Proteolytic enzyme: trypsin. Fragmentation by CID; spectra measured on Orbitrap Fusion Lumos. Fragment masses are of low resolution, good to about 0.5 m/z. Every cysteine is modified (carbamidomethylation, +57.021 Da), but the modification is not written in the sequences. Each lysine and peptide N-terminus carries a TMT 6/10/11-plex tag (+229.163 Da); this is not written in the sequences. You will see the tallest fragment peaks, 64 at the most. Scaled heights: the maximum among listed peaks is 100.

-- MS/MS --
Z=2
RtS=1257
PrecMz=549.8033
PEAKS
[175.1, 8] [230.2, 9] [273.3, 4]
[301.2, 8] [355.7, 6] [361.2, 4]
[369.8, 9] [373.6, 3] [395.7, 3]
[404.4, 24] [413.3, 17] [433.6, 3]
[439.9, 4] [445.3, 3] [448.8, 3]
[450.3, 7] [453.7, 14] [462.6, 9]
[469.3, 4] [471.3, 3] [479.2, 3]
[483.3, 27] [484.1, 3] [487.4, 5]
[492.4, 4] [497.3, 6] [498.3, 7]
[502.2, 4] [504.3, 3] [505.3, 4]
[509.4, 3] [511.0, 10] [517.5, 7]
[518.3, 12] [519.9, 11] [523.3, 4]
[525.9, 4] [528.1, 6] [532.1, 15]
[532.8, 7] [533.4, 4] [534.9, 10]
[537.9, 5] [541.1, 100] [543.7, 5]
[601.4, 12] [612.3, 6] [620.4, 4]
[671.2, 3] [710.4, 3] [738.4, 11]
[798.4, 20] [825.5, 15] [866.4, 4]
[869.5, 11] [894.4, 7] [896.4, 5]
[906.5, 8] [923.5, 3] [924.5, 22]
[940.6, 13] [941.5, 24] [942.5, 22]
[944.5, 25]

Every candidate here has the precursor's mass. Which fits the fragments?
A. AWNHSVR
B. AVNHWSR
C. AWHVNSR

A, which is AWNHSVR.

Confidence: confident, 99%
Peak annotations: 175.1: y1, 273.3: a1, 301.2: b1, 361.2: y3, 369.8: b4^2, 413.3: b5^2, 469.3: b2-18, 487.4: b2, 498.3: y4, 541.1: precursor-18^2, 601.4: b3, 612.3: y5, 710.4: a4, 738.4: b4, 798.4: y6, 825.5: b5, 906.5: b6-18, 924.5: b6